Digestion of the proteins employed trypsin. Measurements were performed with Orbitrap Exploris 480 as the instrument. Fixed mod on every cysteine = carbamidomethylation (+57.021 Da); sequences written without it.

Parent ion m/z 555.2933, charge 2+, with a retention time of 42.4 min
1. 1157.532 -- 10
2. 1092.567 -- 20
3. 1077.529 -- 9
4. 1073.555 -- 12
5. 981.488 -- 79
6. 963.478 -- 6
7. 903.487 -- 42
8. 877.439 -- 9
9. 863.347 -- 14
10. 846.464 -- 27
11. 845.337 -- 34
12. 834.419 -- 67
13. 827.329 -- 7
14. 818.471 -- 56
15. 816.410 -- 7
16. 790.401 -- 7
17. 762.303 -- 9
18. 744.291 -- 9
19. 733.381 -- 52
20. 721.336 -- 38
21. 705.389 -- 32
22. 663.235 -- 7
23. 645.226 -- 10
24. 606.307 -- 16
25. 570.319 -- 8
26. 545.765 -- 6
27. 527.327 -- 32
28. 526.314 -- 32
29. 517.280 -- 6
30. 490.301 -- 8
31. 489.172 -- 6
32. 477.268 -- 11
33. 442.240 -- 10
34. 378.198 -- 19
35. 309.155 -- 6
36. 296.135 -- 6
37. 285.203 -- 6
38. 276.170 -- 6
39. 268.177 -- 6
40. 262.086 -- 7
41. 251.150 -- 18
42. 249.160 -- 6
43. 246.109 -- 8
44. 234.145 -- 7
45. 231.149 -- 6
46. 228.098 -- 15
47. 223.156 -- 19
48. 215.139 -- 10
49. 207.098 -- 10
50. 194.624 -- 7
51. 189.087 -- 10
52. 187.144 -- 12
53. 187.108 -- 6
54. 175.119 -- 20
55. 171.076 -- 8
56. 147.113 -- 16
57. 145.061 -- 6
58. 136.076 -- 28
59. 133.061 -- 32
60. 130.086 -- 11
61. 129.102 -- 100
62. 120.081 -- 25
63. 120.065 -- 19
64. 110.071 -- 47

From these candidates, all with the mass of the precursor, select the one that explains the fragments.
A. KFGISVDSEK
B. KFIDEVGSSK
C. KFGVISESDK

B, peptide KFIDEVGSSK.

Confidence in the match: very high
Assignments: {"immonium F": 120.08, "y1-H2O": 129.10, "y1-NH3": 130.09, "y1": 147.11, "y2": 234.15, "b2": 276.17, "y4": 378.20, "y5": 477.27, "y6": 606.31, "y7": 721.34, "y8-H2O": 816.41, "y8": 834.42, "b9": 963.48, "y9": 981.49}